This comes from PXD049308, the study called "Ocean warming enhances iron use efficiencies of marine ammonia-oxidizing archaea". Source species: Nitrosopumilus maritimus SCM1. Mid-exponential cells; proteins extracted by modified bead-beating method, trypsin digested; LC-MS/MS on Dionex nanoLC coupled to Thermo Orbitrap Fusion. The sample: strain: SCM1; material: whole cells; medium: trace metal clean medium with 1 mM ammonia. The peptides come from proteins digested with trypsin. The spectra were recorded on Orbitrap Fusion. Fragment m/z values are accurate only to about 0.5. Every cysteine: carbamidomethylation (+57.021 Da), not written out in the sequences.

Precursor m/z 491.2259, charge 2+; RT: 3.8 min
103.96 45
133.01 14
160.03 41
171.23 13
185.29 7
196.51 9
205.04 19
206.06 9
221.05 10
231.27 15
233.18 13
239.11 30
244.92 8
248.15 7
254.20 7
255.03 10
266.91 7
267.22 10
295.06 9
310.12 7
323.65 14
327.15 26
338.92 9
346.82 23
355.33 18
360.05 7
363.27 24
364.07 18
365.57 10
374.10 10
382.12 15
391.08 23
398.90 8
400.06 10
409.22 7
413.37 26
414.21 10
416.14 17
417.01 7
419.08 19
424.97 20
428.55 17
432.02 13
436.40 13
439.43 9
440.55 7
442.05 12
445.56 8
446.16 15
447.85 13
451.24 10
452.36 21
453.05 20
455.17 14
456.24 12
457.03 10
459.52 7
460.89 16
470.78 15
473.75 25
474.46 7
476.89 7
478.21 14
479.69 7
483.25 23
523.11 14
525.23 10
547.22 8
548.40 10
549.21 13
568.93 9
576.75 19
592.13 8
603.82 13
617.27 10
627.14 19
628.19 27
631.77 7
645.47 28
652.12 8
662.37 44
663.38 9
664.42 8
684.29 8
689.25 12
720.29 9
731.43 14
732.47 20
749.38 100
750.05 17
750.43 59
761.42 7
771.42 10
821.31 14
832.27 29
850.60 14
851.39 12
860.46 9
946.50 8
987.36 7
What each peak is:
363.27  y3
548.40  y5
662.37  y6
749.38  y7
850.60  y8
233.18  b2
416.14  b4-H2O
689.25  b7-NH3
205.04  a2
663.38  y6 M+1
Top candidate: MTSNGQSTR (0.99)
Molecular formula: C36H64N14O16S; Mass error: +2.8 ppm; Share of listed intensity explained: 17%; Cleavages seen: 5 of 8; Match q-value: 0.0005; Source protein: Small ribosomal subunit protein uS5 (Nmar_0399, A9A596); Protein positions: 100-108; Organism: Nitrosopumilus maritimus; Observed mass: 980.437 Da